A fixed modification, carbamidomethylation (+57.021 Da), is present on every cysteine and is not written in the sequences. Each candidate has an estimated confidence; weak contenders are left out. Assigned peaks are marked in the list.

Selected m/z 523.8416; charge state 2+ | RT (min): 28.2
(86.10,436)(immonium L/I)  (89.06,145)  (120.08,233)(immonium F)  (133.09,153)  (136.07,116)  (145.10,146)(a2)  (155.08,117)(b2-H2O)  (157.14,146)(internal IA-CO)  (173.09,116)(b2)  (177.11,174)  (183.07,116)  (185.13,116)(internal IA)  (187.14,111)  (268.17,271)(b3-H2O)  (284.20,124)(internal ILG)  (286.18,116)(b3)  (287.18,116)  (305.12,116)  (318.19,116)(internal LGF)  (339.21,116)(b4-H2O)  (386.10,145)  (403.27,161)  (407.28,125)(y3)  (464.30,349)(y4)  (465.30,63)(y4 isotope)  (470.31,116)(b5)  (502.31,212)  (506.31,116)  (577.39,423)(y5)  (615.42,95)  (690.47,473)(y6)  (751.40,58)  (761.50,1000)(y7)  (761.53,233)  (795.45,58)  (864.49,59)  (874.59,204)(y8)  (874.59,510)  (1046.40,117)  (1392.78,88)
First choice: ATIAILGFIK
Estimated confidence: 99%
Theoretical neutral mass: 1045.6536 Da; Mass error: +14.4 ppm; Intensity explained: 62%; Backbone bonds with an ion: 6 of 9; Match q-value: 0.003; Protein: Protein disulfide-isomerase (P4HB_1, A0A922IJB4); Neutral mass: 1045.669 Da; Order not shown by the fragments: A1-T2, F8-K10

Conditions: The sample was sourced from Schistosoma haematobium. Enzyme: trypsin. Analysis was carried out on TripleTOF 5600.